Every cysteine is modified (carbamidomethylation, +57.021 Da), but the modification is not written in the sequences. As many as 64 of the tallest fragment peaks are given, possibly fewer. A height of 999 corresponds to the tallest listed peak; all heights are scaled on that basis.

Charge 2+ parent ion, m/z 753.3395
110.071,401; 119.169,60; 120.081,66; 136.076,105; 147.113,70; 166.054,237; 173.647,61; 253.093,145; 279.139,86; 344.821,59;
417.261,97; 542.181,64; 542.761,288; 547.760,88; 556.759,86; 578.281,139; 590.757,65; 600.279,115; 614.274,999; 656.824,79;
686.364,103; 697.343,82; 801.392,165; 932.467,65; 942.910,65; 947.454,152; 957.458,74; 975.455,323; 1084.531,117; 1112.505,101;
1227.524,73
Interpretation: FLRPGDDSSHDLM[Oxidation]
Reliability: 0.99
Theoretical neutral mass: 1504.6616 Da; Explained intensity: 66%; Bonds covered: 7 of 12; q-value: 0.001; From protein: Prostate-specific antigen (KLK3, P07288); Residues: 110-122; Organism: Homo sapiens; Observed mass: 1504.664 Da; Termini: one end was not made by the enzyme
Peak annotations:
- 166.054: y1 +M[Oxidation]
- 279.139: y2 +L
- 417.261: b3 +FLR
- 686.364: b6 +PGD
- 801.392: b7 +D
- 975.455: b9 +SS
- 1112.505: b10 +H
- 556.759: b10 2+
- 614.274: b11 2+ +D
- 547.760: b10-H2O 2+
- 947.454: a9
- 253.093: int. HD
- 110.071: Imm-H
- 120.081: Imm-F

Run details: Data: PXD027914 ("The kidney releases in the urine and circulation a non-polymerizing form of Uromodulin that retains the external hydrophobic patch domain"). Biological source: Homo sapiens. Sample details: material: urine; method: Orbitrap Exploris 480, FAIMS 3 compensation voltages, 180 min gradient. Digestion of the proteins employed trypsin. The experiment used HCD for fragmentation.